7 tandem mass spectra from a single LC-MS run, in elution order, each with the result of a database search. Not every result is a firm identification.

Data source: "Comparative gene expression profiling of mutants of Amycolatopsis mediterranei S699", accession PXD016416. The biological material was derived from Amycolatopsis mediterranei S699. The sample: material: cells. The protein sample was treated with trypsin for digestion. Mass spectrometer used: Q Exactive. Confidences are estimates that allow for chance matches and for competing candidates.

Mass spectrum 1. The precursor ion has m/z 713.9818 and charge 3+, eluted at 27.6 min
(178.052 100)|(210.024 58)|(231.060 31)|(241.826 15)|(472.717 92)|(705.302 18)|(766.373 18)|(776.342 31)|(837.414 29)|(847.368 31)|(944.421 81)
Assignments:
mz,ion
705.302,y6+
776.342,y7+ +A
847.368,y8+ +A
944.421,y9+ +P
472.717,y9++
231.060,b2+ +DD
First choice: DDEPAKPAEGDAPAAD(cam)ADAEK
How sure: less likely, 15%
Not ruled out: DDEPAKPAEGDAPAADAD(cam)AEK - less likely, 15%; DDEPAKPAEGDAPAADADAE(cam)K - less likely, 10%
Measured neutral mass: 2138.924 Da

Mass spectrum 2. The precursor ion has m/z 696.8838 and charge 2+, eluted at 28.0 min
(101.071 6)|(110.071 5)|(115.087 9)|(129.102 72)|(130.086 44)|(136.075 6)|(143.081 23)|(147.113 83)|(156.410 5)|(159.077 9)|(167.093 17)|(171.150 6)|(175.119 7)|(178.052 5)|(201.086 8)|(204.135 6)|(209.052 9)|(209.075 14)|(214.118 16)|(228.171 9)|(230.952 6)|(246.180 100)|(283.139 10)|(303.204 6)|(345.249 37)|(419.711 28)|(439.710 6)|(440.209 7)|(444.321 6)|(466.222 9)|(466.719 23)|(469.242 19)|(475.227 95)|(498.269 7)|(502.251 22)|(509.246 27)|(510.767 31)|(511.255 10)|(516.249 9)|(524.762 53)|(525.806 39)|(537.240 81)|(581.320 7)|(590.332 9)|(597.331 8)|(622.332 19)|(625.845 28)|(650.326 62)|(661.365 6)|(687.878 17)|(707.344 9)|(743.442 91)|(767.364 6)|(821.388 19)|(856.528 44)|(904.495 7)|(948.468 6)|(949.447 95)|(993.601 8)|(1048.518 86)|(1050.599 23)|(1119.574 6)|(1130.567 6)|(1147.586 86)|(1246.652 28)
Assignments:
mz,ion
147.113,y1+ +K
246.180,y2+ +V
345.249,y3+ +V
444.321,y4+ +V
743.442,y7+ +GNQ
856.528,y8+ +I
1050.599,y9+ +H(cam)
525.806,y9++
590.332,y10++ +E
625.845,y11++ +A
661.365,y12++ +A
143.081,b2+ +AA
214.118,b3+ +A
537.240,b5+ +EH(cam)
650.326,b6+ +I
707.344,b7+ +G
821.388,b8+ +N
949.447,b9+ +Q
475.227,b9++
1048.518,b10+ +V
524.762,b10++
1147.586,b11+ +V
1246.652,b12+ +V
129.102,y1-H2O+
130.086,y1-NH3+
228.171,y2-H2O+
581.320,y10-H2O++
466.222,b9-H2O++
466.719,b9-NH3++
516.249,b10-NH3++
1130.567,b11-NH3+
115.087,a2+
509.246,a5+
622.332,a6+
687.878,precursor-H2O++
201.086,AE internal
101.071,imm. Q
110.071,imm. H
First choice: AAAEH(cam)IGNQVVVK
How sure: more likely than not, 75%
Measured neutral mass: 1391.753 Da

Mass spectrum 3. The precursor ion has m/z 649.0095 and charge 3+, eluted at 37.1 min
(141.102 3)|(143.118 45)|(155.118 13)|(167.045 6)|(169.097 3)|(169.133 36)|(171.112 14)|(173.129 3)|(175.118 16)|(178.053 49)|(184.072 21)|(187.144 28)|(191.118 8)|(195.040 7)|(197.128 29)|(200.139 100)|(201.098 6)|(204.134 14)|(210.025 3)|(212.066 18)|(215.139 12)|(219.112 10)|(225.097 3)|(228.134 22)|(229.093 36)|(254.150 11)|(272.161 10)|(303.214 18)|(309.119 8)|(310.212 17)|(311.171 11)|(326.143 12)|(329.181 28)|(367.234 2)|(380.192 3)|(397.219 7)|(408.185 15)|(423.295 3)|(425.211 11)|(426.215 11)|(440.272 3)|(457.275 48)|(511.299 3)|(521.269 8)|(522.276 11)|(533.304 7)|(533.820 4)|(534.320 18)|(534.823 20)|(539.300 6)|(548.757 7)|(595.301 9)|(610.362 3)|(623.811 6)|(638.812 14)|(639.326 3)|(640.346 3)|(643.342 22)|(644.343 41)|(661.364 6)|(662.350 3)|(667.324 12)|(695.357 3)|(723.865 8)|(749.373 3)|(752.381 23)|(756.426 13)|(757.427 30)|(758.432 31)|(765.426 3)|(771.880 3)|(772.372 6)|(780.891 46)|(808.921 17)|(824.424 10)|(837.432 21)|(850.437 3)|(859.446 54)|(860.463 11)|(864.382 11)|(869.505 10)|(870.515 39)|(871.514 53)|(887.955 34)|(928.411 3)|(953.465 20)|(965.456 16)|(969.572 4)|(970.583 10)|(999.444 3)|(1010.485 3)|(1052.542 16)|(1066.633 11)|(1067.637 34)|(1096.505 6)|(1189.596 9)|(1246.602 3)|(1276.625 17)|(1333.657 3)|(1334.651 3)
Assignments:
mz,ion
175.118,y1+ +R
303.214,y2+ +K
533.304,y4+ +TE
661.364,y5+ +Q
824.424,y6+ +Y
953.465,y7+ +E
1052.542,y8+ +V
1189.596,y9+ +H
595.301,y9++
1276.625,y10+ +S
638.812,y10++
695.357,y11++ +I
752.381,y12++ +N
808.921,y13++ +I
859.446,y14++ +T
228.134,b2+ +(cam)-GI
329.181,b3+ +T
756.426,b7+
850.437,y14-H2O++
311.171,b3-H2O+
200.139,a2+
First choice: (cam)-GITINISHVEYQTEKR
How sure: about even, 55%
Measured neutral mass: 1944.007 Da

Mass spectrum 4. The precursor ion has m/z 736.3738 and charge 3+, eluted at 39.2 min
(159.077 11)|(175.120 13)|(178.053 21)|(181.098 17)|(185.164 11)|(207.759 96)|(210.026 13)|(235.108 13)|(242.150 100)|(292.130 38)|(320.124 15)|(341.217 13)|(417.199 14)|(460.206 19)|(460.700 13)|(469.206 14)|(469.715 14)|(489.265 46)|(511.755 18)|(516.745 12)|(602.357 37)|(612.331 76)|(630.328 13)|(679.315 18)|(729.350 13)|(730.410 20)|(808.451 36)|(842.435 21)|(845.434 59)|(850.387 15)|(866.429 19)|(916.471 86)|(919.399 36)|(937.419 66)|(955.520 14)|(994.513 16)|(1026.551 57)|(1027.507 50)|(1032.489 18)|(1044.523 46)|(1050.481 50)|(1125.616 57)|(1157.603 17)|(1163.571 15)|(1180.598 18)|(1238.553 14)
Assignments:
mz,ion
489.265,y4+
602.357,y5+ +L
730.410,y6+ +Q
845.434,y7+ +D
916.471,y8+ +A
1044.523,y9+ +Q
1157.603,y10+ +L
679.315,b6+
850.387,b8+ +GN
937.419,b9+ +S
469.206,b9++
1050.481,b10+ +L
1163.571,b11+ +L
1027.507,y9-NH3+
919.399,b9-H2O+
460.206,b9-H2O++
460.700,b9-NH3++
1032.489,b10-H2O+
516.745,b10-H2O++
242.150,LQ internal
First choice: AQGH(cam)EVGNSLLQADQLDQVK
How sure: about even, 40%
Not ruled out: AQGHE(cam)VGNSLLQADQLDQVK - less likely, 25%
Measured neutral mass: 2206.100 Da

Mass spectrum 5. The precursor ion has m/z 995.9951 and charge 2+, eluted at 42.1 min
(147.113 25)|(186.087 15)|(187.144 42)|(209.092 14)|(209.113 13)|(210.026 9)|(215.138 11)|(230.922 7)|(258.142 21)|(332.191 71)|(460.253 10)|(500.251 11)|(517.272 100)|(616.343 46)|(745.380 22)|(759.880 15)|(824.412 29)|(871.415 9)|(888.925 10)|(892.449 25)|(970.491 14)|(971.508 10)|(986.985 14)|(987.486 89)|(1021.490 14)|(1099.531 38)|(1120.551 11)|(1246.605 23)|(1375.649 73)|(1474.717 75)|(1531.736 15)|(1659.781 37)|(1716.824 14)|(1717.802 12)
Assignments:
mz,ion
147.113,y1+ +K
332.191,y3+ +GQ
460.253,y4+ +Q
517.272,y5+ +G
258.142,b2+ +(cam)-SL
1474.717,b12+
1531.736,b13+ +G
1659.781,b14+ +Q
1716.824,b15+ +G
500.251,y5-NH3+
986.985,precursor-H2O++
987.486,precursor-NH3++
186.087,NA internal
First choice: (cam)-SLEENARVEFEIGQGQK
How sure: less likely, 10%
Not ruled out: SLEENARVEFE(cam)IGQGQK - less likely, 5%; SLEENARVE(cam)FEIGQGQK - less likely, 5%; SLE(cam)ENARVEFEIGQGQK - less likely, 5%
Measured neutral mass: 1989.976 Da

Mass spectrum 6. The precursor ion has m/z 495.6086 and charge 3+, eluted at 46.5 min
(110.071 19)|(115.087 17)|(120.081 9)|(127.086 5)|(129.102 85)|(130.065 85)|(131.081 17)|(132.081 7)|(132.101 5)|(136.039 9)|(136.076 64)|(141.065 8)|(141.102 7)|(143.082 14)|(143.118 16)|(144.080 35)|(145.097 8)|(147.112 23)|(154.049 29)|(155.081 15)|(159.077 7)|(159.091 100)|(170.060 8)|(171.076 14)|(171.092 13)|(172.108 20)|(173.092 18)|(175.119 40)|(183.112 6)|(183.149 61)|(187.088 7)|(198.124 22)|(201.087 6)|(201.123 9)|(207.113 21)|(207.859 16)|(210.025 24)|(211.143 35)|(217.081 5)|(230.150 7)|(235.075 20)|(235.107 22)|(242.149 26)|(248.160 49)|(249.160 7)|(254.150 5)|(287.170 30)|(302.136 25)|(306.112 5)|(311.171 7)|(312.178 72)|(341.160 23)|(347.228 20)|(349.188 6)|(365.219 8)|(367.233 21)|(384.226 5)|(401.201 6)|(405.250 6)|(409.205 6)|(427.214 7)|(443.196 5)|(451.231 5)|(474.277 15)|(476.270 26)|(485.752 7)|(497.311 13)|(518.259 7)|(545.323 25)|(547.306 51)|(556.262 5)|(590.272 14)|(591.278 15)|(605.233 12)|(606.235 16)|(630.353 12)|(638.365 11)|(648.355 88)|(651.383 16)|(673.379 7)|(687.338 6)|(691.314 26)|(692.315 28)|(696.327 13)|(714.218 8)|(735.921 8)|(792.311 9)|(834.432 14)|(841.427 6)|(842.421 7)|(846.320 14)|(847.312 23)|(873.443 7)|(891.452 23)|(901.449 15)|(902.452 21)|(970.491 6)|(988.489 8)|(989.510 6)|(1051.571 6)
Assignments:
mz,ion
147.112,y1+ +K
248.160,y2+ +T
347.228,y3+ +V
476.270,y4+ +E
547.306,y5+ +A
648.355,y6+ +T
834.432,y7+ +W
891.452,y8+ +G
159.077,b1+ +(cam)-T
287.170,b2+ +K
384.226,b3+ +P
497.311,b4+ +L
249.160,b4++
651.383,b6+ +PG
129.102,y1-H2O+
230.150,y2-H2O+
630.353,y6-H2O+
409.205,y7-NH3++
873.443,y8-H2O+
970.491,y9-H2O+
485.752,y9-H2O++
131.081,a1+
302.136,TAE internal
341.160,PGW internal
365.219,PLPG internal
401.201,TAEV internal
159.091,imm. W
First choice: (cam)-TKPLPGWTAEVTK
How sure: highly likely, 85%
Share of listed intensity explained: 36%
Measured neutral mass: 1483.804 Da

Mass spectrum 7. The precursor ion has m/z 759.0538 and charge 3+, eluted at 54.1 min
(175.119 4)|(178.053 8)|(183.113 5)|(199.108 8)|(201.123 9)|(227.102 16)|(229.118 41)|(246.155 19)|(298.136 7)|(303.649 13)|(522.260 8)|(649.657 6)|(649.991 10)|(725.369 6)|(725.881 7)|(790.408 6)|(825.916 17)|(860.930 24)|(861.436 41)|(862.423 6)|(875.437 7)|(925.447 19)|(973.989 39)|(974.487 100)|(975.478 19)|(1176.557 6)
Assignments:
mz,ion
175.119,y1+ +R
246.155,y2+ +A
522.260,y4+ +FE
725.369,y12++
860.930,y15++ +AAE
925.447,y16++ +E
973.989,y17++ +P
649.657,y17+++
229.118,b2+ +ID
201.123,a2+
298.136,PEA internal
649.991,y17+++ isotope
861.436,y15++ isotope
974.487,y17++ isotope
First choice: IDVPEAAELAEFVRPDFEAR as its M+1 isotope
How sure: highly likely, 90%
Share of listed intensity explained: 74%
Measured neutral mass: 2274.140 Da (M+1 peak)